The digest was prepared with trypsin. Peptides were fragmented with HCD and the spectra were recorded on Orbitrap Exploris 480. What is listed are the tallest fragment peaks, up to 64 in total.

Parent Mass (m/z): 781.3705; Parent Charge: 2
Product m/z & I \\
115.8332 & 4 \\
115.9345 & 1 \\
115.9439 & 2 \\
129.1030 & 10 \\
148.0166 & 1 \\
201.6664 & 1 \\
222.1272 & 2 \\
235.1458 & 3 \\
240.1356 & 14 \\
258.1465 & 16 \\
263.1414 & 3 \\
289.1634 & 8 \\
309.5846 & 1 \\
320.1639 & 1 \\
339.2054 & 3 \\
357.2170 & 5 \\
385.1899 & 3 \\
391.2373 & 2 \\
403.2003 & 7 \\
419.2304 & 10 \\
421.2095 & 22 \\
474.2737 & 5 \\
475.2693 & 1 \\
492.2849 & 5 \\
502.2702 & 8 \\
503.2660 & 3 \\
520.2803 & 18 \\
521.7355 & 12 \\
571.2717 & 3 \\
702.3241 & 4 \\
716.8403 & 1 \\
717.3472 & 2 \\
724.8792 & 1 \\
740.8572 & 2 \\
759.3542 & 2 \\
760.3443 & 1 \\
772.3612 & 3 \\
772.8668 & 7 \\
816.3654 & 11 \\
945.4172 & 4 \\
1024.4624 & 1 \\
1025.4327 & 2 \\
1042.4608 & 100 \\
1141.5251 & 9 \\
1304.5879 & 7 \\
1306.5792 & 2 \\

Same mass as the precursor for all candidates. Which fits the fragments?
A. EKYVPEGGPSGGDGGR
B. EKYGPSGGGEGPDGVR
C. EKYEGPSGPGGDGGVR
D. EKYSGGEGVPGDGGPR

Option A.

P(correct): 99%
Peak annotations: y3 at 289.1634, y8 at 702.3241, y9 at 759.3542, y10 at 816.3654, y11 at 945.4172, y12 at 1042.4608, y12++ at 521.7355, y13 at 1141.5251, y13++ at 571.2717, y14 at 1304.5879, y15++ at 716.8403, b2 at 258.1465, b3 at 421.2095, b4 at 520.2803, y12-H2O at 1024.4624, y12-NH3 at 1025.4327, b2-H2O at 240.1356, b3-H2O at 403.2003, b4-H2O at 502.2702, a4 at 492.2849, precursor-H2O++ at 772.3612, precursor-NH3++ at 772.8668, internal YV-CO at 235.1458, internal YV at 263.1414, internal KYV at 391.2373, y15++ iso1 at 717.3472